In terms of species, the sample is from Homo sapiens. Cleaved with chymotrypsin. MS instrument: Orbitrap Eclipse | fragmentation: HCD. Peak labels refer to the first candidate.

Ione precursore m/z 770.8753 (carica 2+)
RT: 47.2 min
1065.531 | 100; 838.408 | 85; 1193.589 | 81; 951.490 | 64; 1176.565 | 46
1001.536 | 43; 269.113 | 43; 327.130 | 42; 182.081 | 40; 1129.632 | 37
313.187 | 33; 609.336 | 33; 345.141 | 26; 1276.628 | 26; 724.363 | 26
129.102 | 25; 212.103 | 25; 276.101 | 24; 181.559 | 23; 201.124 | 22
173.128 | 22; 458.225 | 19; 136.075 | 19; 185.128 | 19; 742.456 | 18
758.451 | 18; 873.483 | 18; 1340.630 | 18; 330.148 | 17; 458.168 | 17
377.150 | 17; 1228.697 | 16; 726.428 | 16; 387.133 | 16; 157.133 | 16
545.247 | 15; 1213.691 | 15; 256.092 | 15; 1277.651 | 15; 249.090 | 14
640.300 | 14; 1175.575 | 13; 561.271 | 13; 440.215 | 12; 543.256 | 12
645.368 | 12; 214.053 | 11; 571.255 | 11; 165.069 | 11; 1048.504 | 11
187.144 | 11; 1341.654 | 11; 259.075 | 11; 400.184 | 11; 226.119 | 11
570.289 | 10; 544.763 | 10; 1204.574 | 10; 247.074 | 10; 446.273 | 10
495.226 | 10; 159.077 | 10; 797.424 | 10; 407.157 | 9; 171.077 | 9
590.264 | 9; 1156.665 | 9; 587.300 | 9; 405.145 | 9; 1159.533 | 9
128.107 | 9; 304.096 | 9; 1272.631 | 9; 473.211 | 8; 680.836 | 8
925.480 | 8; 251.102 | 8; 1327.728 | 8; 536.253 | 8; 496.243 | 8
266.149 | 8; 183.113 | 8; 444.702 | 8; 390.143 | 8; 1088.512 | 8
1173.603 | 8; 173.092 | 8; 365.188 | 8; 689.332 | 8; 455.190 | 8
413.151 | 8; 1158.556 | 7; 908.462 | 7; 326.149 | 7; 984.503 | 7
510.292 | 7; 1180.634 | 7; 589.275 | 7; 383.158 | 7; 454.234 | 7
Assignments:
mz,ion
182.08,y1 +Y
269.11,y2 +S
609.34,y5 +RLA
724.36,y6 +D
838.41,y7 +N
951.49,y8 +L
1065.53,y9 +N
1193.59,y10 +Q
1340.63,y11 +M[+15.9949]
201.12,b2 +VT
590.26,b5 +M[+15.9949]QN
1088.51,b9
544.76,b9 2+
1272.63,b11 +LA
251.10,y2-H2O
1048.50,y9-NH3
1175.58,y10-H2O
1176.57,y10-NH3
1276.63,y11-CH4SO
183.11,b2-H2O
330.15,b3-H2O
536.25,b9-NH3 2+
1341.65,b12-H2O
173.13,a2
157.13,internal LA-CO
159.08,internal AS
185.13,internal LA
249.09,internal TM[+15.9949]
276.10,internal M[+15.9949]Q
377.15,internal TM[+15.9949]Q
390.14,internal M[+15.9949]QN
136.08,imm Y
Peptide: VTM[+15.9949]QNLNDRLASY (99%)
PTMs: oxidation on M3 | Molecular formula: C64H105N19O23S | Mass error: +0.6 ppm | Intensity explained: 49% | Backbone bonds with an ion: 10 of 12 | Observed mass: 1539.736 Da | Termini: one end was not made by the enzyme | Order taken from the database: V1-T2, L10-A11